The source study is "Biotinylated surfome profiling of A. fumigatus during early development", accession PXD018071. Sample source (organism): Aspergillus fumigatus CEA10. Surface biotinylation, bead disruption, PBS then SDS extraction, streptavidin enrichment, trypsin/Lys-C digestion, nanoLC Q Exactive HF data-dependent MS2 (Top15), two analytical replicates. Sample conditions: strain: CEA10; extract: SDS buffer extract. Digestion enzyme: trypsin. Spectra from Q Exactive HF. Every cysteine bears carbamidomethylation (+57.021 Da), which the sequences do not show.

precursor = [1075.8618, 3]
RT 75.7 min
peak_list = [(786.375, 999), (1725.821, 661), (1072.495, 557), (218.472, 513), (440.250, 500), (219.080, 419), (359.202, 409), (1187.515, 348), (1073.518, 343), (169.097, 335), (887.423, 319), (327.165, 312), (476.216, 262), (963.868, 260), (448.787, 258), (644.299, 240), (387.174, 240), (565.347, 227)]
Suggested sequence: M(ox)ASVAPAAVSGEATGAIPATGLVDGQTPSNESPR [90%]
Modified residues: oxidation on M1 | Monoisotopic mass: 3224.5619 Da | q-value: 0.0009 | Protein: Acetyl-CoA carboxylase (CUT6, A0A9P8NP38) | Species: Aspergillus fumigatus | Precursor neutral mass: 3224.564 Da | Residues the ladder does not order: M1-A2, S3-A5, P6-A7, A8-I17, P18-V23, G25-Q26, P28-E31, S32-R34
Peak annotations: {"169.097": "int AP", "219.080": "b2", "327.165": "int QTP", "359.202": "y3", "387.174": "b4-H2O", "440.250": "int PATGL", "476.216": "b5", "644.299": "b7", "786.375": "y7", "887.423": "y8", "1072.495": "y10", "1187.515": "y11", "1725.821": "y17"}